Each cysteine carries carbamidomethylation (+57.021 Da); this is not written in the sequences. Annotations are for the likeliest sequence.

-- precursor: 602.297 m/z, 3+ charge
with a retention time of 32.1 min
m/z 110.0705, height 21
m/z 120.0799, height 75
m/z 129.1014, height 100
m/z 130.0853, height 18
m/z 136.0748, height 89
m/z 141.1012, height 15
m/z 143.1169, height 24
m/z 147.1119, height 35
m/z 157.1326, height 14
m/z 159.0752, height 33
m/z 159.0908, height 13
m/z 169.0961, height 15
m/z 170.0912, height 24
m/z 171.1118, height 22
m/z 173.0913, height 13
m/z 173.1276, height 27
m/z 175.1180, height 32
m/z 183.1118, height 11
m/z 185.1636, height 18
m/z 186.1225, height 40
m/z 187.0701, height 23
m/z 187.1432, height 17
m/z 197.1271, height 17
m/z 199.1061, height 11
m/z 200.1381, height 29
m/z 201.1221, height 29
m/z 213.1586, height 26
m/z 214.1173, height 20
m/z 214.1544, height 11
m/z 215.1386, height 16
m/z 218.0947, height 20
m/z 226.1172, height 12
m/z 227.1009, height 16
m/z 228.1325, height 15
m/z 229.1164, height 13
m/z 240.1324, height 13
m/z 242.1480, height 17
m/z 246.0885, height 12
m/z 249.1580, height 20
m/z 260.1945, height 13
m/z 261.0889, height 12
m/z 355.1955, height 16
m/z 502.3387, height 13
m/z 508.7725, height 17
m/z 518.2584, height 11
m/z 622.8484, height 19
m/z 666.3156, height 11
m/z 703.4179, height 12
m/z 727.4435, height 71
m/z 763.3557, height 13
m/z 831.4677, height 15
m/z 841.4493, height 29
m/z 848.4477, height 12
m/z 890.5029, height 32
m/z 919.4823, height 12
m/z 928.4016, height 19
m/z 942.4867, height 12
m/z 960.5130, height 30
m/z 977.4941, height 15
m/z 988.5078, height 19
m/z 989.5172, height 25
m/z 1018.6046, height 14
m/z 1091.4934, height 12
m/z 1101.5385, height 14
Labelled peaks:
m/z 175.1180: y1 +R
m/z 502.3387: y4 +LTI
m/z 727.4435: y6 +PQ
m/z 890.5029: y7 +Y
m/z 1018.6046: y8 +K
m/z 622.8484: y10++ +PE
m/z 187.0701: b2 +DA
m/z 186.1225: y3-H2O++
m/z 159.0752: a2
m/z 355.1955: int(PEK)
m/z 518.2584: int(PEKY)
m/z 136.0748: immonium Y
Best hit: DAMENPEKYPQLTIR (90%)
Mods: none | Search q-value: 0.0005 | Precursor neutral mass: 1803.869 Da | Order not shown by the fragments: D1-A2, M3-N5, P6-E7, P10-Q11, L12-I14

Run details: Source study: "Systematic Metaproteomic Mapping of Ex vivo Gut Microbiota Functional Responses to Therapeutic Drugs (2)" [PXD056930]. Experimental condition: organism: human gut metagenome; material: feces (ex vivo cultured gut microbiota). Enzyme used for proteolysis: trypsin. Precursors were fragmented using HCD; instrument: Orbitrap Exploris 480.